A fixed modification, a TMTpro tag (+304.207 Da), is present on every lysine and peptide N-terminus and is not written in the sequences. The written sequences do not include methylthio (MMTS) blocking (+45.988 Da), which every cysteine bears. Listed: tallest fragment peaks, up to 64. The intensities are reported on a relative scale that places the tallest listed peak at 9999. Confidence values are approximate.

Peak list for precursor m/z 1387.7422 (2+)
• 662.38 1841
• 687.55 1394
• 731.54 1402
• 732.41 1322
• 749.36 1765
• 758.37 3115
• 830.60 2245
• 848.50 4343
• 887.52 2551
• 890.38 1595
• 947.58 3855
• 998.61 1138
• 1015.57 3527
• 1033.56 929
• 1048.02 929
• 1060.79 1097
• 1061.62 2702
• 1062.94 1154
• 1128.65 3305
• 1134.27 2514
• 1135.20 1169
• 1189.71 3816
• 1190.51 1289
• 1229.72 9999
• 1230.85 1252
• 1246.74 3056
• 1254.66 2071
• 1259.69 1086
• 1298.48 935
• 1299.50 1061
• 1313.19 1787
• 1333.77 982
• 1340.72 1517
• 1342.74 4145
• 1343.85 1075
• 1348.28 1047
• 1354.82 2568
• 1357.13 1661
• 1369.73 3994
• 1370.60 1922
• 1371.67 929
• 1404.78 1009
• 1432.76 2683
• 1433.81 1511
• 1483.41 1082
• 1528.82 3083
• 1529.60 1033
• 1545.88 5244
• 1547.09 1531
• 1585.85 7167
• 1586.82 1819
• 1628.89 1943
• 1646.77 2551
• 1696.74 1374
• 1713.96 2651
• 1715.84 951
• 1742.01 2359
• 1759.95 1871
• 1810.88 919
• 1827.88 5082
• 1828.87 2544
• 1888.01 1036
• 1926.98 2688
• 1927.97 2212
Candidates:
#1 VEESVVNQGWITLQEAGINLDR | confident
Mods: only the fixed ones
Formula: C115[13C]7H197N31[15N]2O40
Mass error: +4.6 ppm
Source protein: Bifunctional ligase/repressor BirA (birA, P06709)
Position in protein: 214-235
Species: Escherichia coli
Assignments: 662.38 is b3, 687.55 is y6, 749.36 is b4, 758.37 is y7, 848.50 is b5, 887.52 is y8, 947.58 is b6, 998.61 is y9-17, 1015.57 is y9, 1033.56 is a7, 1061.62 is b7, 1128.65 is y10, 1189.71 is b8, 1190.51 is b8 isotope, 1229.72 is y11, 1230.85 is y11 isotope, 1246.74 is b9, 1342.74 is y12, 1343.85 is y12 isotope, 1404.78 is a10, 1432.76 is b10, 1433.81 is b10 isotope, 1528.82 is y13, 1545.88 is b11, 1585.85 is y14, 1586.82 is y14 isotope, 1628.89 is b12-18, 1646.77 is b12, 1713.96 is y15, 1742.01 is b13-18, 1759.95 is b13, 1827.88 is y16, 1828.87 is y16 isotope, 1888.01 is b14, 1926.98 is y17, 1927.97 is y17 isotope

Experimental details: The sample was obtained from Homo sapiens. Sample conditions: strain: neuroblastoma cell line expressing inducible ALK-BirA*; material: cells; extract: streptavidin pull-down of biotinylated proteins. The sample was digested using trypsin. Peptides were fragmented with CID and the spectra were recorded on Orbitrap Fusion Lumos. Fragment m/z values are accurate only to about 0.5.